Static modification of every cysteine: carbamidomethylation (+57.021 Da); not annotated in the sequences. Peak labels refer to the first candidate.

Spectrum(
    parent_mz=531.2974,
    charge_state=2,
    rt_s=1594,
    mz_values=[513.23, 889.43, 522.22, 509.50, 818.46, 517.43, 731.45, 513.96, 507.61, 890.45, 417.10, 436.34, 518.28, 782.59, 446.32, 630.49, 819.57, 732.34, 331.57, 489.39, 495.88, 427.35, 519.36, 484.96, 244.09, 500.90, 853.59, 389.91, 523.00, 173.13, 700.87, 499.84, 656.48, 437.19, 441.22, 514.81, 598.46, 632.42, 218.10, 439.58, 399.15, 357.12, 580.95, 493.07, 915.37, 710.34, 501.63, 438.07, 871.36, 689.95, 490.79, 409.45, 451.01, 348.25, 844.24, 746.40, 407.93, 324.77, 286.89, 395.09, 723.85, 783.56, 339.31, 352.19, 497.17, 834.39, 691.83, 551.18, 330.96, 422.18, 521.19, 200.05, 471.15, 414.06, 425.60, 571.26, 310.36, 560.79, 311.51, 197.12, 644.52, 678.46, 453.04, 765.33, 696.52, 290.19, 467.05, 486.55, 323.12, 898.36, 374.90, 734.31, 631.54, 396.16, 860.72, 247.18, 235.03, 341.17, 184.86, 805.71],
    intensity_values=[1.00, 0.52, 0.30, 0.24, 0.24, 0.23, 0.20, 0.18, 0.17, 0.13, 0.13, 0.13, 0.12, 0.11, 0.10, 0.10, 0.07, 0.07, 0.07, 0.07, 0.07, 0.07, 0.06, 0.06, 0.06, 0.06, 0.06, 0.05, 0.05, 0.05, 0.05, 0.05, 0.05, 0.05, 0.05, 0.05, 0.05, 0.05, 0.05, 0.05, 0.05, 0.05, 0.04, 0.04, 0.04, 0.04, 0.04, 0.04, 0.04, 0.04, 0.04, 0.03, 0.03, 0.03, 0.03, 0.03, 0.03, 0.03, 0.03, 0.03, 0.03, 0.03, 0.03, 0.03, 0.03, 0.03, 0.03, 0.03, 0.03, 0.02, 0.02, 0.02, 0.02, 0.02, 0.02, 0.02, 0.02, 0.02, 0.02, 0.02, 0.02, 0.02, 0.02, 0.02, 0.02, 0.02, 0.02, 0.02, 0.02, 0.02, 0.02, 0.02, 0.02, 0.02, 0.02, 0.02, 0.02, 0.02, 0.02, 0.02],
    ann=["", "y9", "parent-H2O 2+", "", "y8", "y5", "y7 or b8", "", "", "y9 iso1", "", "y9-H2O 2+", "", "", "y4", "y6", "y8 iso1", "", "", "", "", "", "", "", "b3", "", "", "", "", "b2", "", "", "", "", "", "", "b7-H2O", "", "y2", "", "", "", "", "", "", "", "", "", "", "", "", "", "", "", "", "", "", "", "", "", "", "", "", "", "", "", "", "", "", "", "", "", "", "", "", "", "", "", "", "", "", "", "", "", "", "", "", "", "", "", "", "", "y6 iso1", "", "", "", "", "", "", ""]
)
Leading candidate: TAASTLADIAK
ID confidence: near certain, 99%
Modified residues: none
Elemental formula: C45H80N12O17
Matched intensity: 33%
Bond coverage: 6 of 10
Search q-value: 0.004
Species: Trypanosoma brucei
Measured neutral mass: 1060.580 Da
Order not fixed by the main ion series: T1-A2, S4-T5, D8-I9, A10-K11

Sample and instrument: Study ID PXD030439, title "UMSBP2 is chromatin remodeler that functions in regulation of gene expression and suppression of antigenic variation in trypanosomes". The sample material stems from Trypanosoma brucei. The sample: material: cell lysate; treatment: affinity pull-down with TbUMSBP2 bait; extract: high-salt eluate, SDS-PAGE gel band, tryptic digest. The proteins underwent trypsin digestion. MS/MS on LTQ Orbitrap, fragmentation by CID. Fragment masses are of low resolution, good to about 0.5 m/z.